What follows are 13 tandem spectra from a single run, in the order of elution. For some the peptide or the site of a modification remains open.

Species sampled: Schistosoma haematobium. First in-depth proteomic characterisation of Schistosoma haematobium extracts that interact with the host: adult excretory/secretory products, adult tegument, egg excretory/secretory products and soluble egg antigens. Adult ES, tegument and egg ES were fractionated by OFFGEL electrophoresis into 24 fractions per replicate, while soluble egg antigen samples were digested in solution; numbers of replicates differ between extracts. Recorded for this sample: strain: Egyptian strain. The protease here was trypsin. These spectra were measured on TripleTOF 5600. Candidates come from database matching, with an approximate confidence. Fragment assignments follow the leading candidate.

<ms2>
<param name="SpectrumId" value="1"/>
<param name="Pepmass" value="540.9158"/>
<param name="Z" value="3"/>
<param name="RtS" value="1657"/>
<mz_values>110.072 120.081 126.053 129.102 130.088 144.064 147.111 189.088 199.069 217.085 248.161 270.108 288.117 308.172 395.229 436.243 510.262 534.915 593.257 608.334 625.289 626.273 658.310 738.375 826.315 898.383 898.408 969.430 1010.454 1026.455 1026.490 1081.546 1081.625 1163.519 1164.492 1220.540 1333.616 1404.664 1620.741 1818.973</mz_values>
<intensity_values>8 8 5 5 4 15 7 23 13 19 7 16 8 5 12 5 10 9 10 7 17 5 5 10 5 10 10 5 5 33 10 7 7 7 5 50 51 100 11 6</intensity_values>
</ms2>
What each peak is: 110.072 = imm H, 120.081 = imm F, 129.102 = y1-H2O, 130.088 = y1-NH3, 147.111 = y1, 189.088 = a2, 199.069 = b2-H2O, 217.085 = b2, 248.161 = y2, 270.108 = b3-H2O, 288.117 = b3, 308.172 = internal IGH, 395.229 = y3, 510.262 = y4, 534.915 = precursor-H2O+++, 625.289 = y5, 658.310 = y12-H2O++, 738.375 = y6, 898.408 = y7, 969.430 = y8, 1026.455 = y9, 1163.519 = y10, 1220.540 = y11, 1333.616 = y12, 1404.664 = y13, 1620.741 = precursor
Candidate sequences:
- DTAIGHGAC(+57.02)IDDFTK | secure, 99%
Monoisotopic mass: 1619.7250 Da; Precursor error: +0.4 ppm; Intensity explained: 82%; Bond coverage: 13 of 14; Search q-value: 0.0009; Neutral mass: 1619.726 Da

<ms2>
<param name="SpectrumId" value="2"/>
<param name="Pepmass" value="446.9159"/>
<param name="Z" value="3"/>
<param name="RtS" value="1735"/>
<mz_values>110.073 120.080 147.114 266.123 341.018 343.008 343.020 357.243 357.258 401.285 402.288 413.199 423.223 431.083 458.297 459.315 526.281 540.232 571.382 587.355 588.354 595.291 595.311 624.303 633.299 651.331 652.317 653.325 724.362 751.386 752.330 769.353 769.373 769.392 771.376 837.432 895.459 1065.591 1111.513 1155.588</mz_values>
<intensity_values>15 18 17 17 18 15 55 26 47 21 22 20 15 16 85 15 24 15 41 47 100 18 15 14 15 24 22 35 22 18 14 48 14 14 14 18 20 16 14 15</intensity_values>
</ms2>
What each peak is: -
Candidate sequences: no confident match
Neutral mass: 1337.726 Da

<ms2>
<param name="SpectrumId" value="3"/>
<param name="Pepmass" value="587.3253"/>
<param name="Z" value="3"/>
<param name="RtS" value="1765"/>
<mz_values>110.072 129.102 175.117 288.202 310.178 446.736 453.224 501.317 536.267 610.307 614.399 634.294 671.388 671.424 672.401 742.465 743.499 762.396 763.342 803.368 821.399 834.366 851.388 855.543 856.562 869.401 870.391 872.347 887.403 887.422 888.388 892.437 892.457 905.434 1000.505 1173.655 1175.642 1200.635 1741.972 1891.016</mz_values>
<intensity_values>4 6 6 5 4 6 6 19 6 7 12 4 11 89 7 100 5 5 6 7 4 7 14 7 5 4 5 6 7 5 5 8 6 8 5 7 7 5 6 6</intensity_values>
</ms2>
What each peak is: -
Candidate sequences: no peptide assigned
Neutral mass: 1758.954 Da

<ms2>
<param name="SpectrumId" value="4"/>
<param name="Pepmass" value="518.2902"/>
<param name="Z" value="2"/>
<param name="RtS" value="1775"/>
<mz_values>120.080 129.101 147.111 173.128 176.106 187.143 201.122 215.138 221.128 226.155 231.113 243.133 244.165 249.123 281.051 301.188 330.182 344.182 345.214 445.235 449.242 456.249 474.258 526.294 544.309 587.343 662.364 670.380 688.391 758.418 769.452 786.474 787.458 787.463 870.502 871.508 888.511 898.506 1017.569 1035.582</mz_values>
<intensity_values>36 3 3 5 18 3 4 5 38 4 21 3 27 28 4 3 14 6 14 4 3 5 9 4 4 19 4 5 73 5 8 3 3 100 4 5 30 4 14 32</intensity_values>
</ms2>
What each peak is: 120.080 = imm F, 129.101 = y1-H2O, 147.111 = y1, 173.128 = internal TV-CO, 187.143 = internal TL-CO, 201.122 = internal TV, 215.138 = internal TL, 221.128 = a2, 226.155 = y2-H2O, 231.113 = b2-H2O, 243.133 = internal LE, 244.165 = y2, 249.123 = b2, 330.182 = b3-H2O, 344.182 = internal TLE, 345.214 = y3, 449.242 = b4, 456.249 = y4-H2O, 474.258 = y4, 544.309 = b5-H2O, 587.343 = y5, 670.380 = y6-H2O, 688.391 = y6, 769.452 = y7-H2O, 787.458 = y7, 870.502 = y8-H2O, 888.511 = y8, 1035.582 = precursor
Candidate sequences:
- FTVTLETPK | secure, 99%
Monoisotopic mass: 1034.5648 Da; Precursor error: +1.0 ppm; Intensity explained: 71%; Bond coverage: 8 of 8; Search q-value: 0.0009; Neutral mass: 1034.566 Da

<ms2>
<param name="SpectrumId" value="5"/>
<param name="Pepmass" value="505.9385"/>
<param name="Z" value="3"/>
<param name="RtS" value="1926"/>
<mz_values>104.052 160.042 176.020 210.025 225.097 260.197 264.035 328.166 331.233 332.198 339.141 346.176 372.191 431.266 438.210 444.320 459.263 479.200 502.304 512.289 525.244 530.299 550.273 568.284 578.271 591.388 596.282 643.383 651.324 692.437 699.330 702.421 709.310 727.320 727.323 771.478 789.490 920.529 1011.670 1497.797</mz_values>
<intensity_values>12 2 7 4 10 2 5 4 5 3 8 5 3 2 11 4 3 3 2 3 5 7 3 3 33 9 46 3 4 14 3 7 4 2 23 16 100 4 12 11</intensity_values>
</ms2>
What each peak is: 104.052 = imm M, 225.097 = b2, 260.197 = y2, 328.166 = internal PTF-H2O, 331.233 = y3, 332.198 = internal FIA, 339.141 = b3, 346.176 = internal PTF, 372.191 = internal NVSA, 438.210 = b4, 444.320 = y4, 459.263 = internal PTFI, 525.244 = b5, 530.299 = internal PTFIA, 568.284 = a6, 578.271 = b6-H2O, 591.388 = y5, 596.282 = b6, 643.383 = internal PTFIAL, 692.437 = y6, 699.330 = a7, 709.310 = b7-H2O, 727.320 = b7, 771.478 = y7-H2O, 789.490 = y7, 920.529 = y8
Candidate sequences:
- SHNVSAMPTFIALK | secure, 99%
Monoisotopic mass: 1514.7915 Da; Precursor error: +1.4 ppm; Intensity explained: 78%; Bond coverage: 11 of 13; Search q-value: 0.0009; Neutral mass: 1514.794 Da

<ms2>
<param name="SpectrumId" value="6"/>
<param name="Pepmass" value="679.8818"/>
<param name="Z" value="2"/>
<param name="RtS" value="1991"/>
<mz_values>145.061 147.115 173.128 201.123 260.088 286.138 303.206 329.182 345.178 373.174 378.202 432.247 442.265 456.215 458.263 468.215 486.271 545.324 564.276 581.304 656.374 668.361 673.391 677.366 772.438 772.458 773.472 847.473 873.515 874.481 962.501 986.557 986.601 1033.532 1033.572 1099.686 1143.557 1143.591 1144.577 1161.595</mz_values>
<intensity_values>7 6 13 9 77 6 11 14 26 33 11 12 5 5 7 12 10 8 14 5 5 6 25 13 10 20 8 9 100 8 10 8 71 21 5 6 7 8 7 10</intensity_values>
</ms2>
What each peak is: 145.061 = b2, 147.115 = y1, 173.128 = internal TV-CO, 201.123 = internal TV, 260.088 = b3, 303.206 = y3, 329.182 = internal TVQ, 345.178 = a4, 373.174 = b4, 432.247 = y4, 442.265 = internal ITVQ, 545.324 = y5, 656.374 = y6-NH3, 668.361 = b7-H2O, 673.391 = y6, 772.458 = y7, 873.515 = y8, 986.601 = y9, 1099.686 = y10
Candidate sequences:
- SGDIITVQLEGVK | secure, 99%
Monoisotopic mass: 1357.7453 Da; Precursor error: +2.8 ppm; Intensity explained: 70%; Bond coverage: 10 of 12; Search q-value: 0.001; Neutral mass: 1357.749 Da

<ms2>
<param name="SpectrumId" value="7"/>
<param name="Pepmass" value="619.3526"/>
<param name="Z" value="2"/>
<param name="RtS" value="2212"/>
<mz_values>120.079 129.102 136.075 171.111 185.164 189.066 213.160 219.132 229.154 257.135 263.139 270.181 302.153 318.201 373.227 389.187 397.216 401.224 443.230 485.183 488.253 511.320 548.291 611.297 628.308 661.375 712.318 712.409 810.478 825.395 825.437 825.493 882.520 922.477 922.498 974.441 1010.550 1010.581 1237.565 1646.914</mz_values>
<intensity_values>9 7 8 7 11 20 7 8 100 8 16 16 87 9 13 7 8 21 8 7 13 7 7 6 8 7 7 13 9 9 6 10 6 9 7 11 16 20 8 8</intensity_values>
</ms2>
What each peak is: -
Candidate sequences: no confident match
Neutral mass: 1236.691 Da

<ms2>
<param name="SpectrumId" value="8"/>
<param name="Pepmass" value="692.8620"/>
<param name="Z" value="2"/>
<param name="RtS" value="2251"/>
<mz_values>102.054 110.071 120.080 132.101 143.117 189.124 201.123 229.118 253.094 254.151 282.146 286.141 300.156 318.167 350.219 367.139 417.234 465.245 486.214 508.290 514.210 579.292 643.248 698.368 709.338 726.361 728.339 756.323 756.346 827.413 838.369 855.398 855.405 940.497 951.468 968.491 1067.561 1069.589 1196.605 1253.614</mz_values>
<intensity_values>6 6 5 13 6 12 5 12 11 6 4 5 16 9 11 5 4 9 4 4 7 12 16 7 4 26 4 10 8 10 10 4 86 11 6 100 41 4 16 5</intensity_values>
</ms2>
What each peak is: -
Candidate sequences: no confident match
Neutral mass: 1383.709 Da

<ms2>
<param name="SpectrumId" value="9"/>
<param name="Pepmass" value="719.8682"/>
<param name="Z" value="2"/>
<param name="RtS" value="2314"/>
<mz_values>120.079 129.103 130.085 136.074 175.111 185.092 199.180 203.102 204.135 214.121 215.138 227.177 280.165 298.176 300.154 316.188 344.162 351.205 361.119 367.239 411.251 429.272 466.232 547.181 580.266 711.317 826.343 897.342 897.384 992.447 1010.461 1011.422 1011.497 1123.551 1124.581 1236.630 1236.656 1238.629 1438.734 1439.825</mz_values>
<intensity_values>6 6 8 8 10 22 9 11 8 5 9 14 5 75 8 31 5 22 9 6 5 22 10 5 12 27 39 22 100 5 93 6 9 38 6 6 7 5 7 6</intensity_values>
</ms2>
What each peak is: 120.079 = imm F, 129.103 = y1-H2O, 130.085 = y1-NH3, 185.092 = b2-H2O, 199.180 = internal LL-CO, 203.102 = b2, 204.135 = y2, 215.138 = internal TL, 227.177 = internal LL, 298.176 = b3-H2O, 316.188 = b3, 351.205 = y3, 361.119 = internal DMN, 429.272 = b4, 466.232 = y4, 711.317 = y6, 826.343 = y7, 897.384 = y8, 992.447 = y9-H2O, 1010.461 = y9, 1123.551 = y10, 1236.630 = y11, 1438.734 = precursor
Candidate sequences:
- TTLLLADMNDFGK | secure, 99%
Monoisotopic mass: 1437.7174 Da; Precursor error: +3.1 ppm; Intensity explained: 82%; Bond coverage: 9 of 12; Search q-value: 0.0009; Neutral mass: 1437.722 Da

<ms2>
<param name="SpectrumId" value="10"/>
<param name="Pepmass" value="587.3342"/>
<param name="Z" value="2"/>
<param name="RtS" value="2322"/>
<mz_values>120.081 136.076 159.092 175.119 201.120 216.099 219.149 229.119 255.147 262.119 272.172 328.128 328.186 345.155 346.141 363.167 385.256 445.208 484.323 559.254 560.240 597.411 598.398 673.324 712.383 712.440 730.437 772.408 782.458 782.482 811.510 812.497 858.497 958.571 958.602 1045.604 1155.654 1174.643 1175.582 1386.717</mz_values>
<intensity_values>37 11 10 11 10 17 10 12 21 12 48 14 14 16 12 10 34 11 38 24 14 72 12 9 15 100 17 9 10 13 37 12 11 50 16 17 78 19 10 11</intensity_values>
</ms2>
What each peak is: 120.081 = imm F, 175.119 = y1, 216.099 = b2, 229.119 = internal DL, 255.147 = y2-NH3, 272.172 = y2, 328.186 = internal VDL, 345.155 = b3-H2O, 346.141 = b3-NH3, 363.167 = b3, 385.256 = y3, 445.208 = b4-NH3, 484.323 = y4, 559.254 = b5-H2O, 560.240 = b5-NH3, 597.411 = y5, 673.324 = b6-NH3, 712.440 = y6, 811.510 = y7, 958.571 = y8, 1045.604 = y9
Candidate sequences:
- QSFVDLVIPR | secure, 99%
Monoisotopic mass: 1172.6554 Da; Precursor error: -1.3 ppm; Intensity explained: 67%; Bond coverage: 9 of 9; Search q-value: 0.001; Neutral mass: 1172.654 Da

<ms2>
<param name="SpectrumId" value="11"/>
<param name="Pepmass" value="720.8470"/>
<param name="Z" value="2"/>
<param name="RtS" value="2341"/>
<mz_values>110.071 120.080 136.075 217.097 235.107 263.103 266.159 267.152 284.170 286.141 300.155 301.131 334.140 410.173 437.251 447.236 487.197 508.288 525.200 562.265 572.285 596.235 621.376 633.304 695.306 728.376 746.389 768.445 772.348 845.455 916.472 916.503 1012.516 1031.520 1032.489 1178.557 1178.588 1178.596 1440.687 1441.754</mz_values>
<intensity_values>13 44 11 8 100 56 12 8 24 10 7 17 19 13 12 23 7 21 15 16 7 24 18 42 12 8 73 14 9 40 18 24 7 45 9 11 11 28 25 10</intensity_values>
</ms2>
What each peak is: 110.071 = imm H, 120.080 = imm F, 136.075 = imm Y, 235.107 = a2, 263.103 = b2, 284.170 = y2, 286.141 = internal DAV, 300.155 = internal IAD, 301.131 = internal YH, 334.140 = internal FDA, 410.173 = b3, 447.236 = y3, 487.197 = internal ADYH, 525.200 = b4, 562.265 = y4, 596.235 = b5, 633.304 = y5, 695.306 = b6, 728.376 = y6-H2O, 746.389 = y6, 845.455 = y7, 916.503 = y8, 1031.520 = y9, 1178.588 = y10, 1440.687 = precursor
Candidate sequences:
- DFFDAVIADYHK | secure, 99%
Monoisotopic mass: 1439.6721 Da; Precursor error: +5.1 ppm; Intensity explained: 78%; Bond coverage: 9 of 11; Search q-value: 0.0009; Neutral mass: 1439.679 Da

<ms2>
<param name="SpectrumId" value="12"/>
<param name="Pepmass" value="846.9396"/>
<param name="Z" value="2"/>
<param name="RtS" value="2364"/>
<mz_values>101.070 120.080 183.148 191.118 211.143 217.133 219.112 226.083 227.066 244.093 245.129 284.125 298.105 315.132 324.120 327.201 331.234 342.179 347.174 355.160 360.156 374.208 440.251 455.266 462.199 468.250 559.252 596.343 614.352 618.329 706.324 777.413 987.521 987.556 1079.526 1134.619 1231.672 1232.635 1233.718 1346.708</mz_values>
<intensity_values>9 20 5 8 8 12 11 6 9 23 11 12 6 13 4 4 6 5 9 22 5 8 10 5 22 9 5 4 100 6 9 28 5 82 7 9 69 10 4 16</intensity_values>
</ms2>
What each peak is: 101.070 = imm Q, 120.080 = imm F, 183.148 = internal PL-CO, 191.118 = a2, 211.143 = internal PL, 217.133 = internal PF-CO, 219.112 = b2, 244.093 = internal QD, 245.129 = internal PF, 284.125 = internal PGE, 315.132 = internal AQD, 331.234 = y3, 342.179 = internal PFP, 347.174 = b3, 355.160 = internal PGEA, 360.156 = internal DPF, 374.208 = internal PLY, 455.266 = internal PFPL, 462.199 = b4, 468.250 = internal PGEAL, 559.252 = b5, 596.343 = y6-H2O, 614.352 = y6, 618.329 = internal PFPLY, 706.324 = b6, 777.413 = y7, 987.556 = y9, 1079.526 = b9, 1134.619 = y10, 1231.672 = y11, 1346.708 = y12
Candidate sequences:
- FAQDPFPLYPGEALK | secure, 99%
Monoisotopic mass: 1691.8559 Da; Precursor error: +5.2 ppm; Intensity explained: 91%; Bond coverage: 8 of 14; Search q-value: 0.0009; Neutral mass: 1691.865 Da

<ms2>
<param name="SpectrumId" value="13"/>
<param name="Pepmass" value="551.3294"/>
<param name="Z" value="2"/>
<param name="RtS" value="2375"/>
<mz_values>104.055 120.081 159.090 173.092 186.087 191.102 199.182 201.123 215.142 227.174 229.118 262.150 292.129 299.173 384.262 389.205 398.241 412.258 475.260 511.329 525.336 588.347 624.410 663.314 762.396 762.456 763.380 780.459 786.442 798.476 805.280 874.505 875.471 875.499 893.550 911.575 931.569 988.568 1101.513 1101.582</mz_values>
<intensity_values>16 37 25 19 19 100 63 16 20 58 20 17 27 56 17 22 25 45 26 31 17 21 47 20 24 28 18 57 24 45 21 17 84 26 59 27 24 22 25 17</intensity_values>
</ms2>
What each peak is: -
Candidate sequences: not identified
Neutral mass: 1100.644 Da